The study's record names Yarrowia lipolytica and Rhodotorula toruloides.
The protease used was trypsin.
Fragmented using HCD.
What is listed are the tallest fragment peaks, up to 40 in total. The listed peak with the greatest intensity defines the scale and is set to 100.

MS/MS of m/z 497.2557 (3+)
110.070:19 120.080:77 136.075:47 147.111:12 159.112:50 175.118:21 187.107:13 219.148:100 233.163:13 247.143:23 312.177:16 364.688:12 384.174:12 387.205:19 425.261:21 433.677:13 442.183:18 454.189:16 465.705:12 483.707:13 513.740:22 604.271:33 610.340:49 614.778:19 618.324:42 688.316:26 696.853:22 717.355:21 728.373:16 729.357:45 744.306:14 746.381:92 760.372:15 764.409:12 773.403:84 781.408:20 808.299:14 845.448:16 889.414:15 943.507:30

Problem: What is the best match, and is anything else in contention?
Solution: PSAYQGIYNALHR, secure

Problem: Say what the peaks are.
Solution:
m/z 175.118: y1
m/z 312.177: y2
m/z 425.261: y3
m/z 610.340: y5
m/z 773.403: y6
m/z 387.205: y6++
m/z 943.507: y8
m/z 696.853: y12++
m/z 604.271: b6
m/z 717.355: b7
m/z 110.070: imm H
m/z 136.075: imm Y